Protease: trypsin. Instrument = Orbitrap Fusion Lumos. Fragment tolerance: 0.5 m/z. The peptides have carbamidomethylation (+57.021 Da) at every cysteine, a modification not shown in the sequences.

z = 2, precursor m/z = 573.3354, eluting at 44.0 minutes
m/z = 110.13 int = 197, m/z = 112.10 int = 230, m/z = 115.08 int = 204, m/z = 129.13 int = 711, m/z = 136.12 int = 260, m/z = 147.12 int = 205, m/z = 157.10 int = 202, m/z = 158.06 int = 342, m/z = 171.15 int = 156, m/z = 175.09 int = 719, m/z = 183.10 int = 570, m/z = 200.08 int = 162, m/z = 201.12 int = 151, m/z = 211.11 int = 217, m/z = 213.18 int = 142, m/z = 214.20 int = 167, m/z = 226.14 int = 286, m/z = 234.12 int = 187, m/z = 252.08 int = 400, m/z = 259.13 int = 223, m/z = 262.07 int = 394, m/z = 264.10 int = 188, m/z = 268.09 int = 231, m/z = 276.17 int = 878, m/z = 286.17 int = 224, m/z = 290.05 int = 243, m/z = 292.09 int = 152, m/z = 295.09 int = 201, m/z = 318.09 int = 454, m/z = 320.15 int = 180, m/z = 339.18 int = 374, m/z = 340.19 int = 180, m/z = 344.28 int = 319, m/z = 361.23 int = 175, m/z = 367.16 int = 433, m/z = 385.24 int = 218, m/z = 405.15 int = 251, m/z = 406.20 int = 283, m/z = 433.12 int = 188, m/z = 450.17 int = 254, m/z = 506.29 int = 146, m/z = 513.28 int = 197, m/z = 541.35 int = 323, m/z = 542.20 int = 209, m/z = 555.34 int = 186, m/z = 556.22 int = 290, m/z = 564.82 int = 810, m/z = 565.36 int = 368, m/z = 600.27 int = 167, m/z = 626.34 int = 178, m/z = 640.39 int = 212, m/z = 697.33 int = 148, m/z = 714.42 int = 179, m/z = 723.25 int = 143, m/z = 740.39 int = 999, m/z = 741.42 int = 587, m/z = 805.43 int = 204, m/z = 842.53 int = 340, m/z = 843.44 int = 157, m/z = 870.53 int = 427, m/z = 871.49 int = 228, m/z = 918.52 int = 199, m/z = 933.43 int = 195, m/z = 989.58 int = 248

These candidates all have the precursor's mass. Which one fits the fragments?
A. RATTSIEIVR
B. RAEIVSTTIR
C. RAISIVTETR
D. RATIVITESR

The answer is C, RAISIVTETR. For the b and y ions, the match counts are 4 for A, 4 for B, 11 for C and 5 for D.

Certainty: 99%
Peak identities: y1 (175.09) | y2 (276.17) | y3 (405.15) | y4 (506.29) | y7 (805.43) | y8 (918.52) | y9 (989.58) | b5 (541.35) | b6 (640.39) | b8 (870.53) | y1-H2O (157.10) | y1-NH3 (158.06) | y2-NH3 (259.13) | b2-NH3 (211.11) | a1 (129.13) | a2 (200.08) | precursor-H2O^2+ (564.82) | b8 isotope (871.49)